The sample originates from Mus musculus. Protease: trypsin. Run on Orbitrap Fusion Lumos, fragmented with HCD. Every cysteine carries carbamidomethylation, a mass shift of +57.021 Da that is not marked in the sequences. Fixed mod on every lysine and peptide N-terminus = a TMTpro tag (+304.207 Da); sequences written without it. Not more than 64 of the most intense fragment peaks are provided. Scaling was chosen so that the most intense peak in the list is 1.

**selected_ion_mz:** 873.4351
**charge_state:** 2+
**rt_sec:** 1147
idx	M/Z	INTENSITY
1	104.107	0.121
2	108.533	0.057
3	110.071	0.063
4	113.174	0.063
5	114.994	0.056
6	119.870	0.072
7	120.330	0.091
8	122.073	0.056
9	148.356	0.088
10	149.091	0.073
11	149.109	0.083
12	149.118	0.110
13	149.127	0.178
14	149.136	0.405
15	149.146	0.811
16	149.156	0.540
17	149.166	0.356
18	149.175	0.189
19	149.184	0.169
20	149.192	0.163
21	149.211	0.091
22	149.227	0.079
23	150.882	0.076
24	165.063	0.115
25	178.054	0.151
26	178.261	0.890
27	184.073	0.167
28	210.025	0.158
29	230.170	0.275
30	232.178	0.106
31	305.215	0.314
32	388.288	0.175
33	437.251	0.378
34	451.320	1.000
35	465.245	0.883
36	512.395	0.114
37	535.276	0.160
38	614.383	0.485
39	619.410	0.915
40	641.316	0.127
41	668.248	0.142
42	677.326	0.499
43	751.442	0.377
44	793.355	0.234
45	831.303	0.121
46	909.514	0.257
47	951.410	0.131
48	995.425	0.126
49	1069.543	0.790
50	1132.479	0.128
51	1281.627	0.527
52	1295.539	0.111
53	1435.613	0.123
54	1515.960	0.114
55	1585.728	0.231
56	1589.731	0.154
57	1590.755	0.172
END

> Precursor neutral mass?
1744.856 Da, found by subtracting 1.00728 from the m/z and multiplying the difference by 2.

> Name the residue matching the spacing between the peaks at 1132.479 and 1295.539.
The spacing of 163.060 matches tyrosine (Y), whose residue mass is 163.063.

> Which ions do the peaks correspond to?
imm H 110.071, intact tag 305.215, a1 437.251, y1 451.320, b1 465.245, y6^2 535.276, y2 614.383, y8^2 641.316, internal-PN[Deamidated]CGTH 668.248, b3 677.326, y3 751.442, y5 909.514, b6 995.425, y6 1069.543, b7 1132.479, y8 1281.627, b8 1295.539

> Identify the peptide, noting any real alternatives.
CPN[Deamidated]CGTHYK (secure)

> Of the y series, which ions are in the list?
y1, y2, y3, y5, y6 and y8.

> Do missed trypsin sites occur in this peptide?
Zero missed sites.